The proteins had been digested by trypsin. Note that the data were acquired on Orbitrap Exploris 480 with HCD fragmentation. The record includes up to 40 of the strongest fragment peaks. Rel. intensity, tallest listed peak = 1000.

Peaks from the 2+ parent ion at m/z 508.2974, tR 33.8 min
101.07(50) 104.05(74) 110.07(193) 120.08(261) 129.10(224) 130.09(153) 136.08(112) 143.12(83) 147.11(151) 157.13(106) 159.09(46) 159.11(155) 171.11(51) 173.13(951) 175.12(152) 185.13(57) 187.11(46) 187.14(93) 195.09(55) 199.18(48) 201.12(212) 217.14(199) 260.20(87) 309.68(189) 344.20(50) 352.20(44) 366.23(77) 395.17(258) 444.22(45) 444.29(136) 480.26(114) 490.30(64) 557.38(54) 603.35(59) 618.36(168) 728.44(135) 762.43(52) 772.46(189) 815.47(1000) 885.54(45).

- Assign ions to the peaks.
  y1 = 175.12, y4 = 444.29, y5 = 557.38, y7 = 728.44, y8 = 815.47, b2 = 201.12, a2 = 173.13, int LG-CO = 143.12, int LG = 171.11

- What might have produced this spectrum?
  1. SISGNLGLVR | 0.99

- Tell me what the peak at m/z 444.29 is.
  The peak at m/z 444.29 belongs to y4, i.e. the last 4 residues (GLVR), charge 1+.

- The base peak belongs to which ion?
  The identity of the m/z 815.47 peak is y8: the last 8 residues (SGNLGLVR), charge 1+.

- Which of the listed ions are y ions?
  y1, y4, y5, y7 and y8.

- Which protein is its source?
  Transport permease protein (C0Q92_02345, D6B0U1, Streptomyces albidoflavus), residues 133 to 142 (other genes whose proteins hold it: 2).